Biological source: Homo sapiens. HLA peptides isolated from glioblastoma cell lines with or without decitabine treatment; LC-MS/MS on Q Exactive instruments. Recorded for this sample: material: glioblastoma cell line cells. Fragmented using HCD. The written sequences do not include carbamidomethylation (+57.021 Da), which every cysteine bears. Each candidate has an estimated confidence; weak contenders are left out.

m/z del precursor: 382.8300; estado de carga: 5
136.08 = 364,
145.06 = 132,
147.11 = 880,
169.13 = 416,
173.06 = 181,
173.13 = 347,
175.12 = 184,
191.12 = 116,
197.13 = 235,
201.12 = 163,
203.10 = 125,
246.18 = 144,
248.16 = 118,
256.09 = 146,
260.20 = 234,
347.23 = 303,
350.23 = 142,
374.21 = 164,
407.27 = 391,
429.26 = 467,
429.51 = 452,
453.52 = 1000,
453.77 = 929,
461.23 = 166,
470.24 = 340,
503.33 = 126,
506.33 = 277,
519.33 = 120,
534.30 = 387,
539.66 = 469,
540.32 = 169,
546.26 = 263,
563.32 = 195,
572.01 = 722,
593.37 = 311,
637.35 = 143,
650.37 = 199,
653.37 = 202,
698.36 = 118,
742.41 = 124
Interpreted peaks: {"147.11": "y1", "248.16": "y2", "637.35": "y5", "534.30": "y9^2", "539.66": "y14^3", "572.01": "y15^3", "197.13": "b2", "519.33": "b10^2", "169.13": "a2"}
Proposed peptide: VPPPVKPKPPVHFEITK
Match probability: 90%
Mods: none
Theoretical neutral mass: 1909.1189 Da
Error: -2.8 ppm
Organism: Homo sapiens
Neutral mass: 1909.114 Da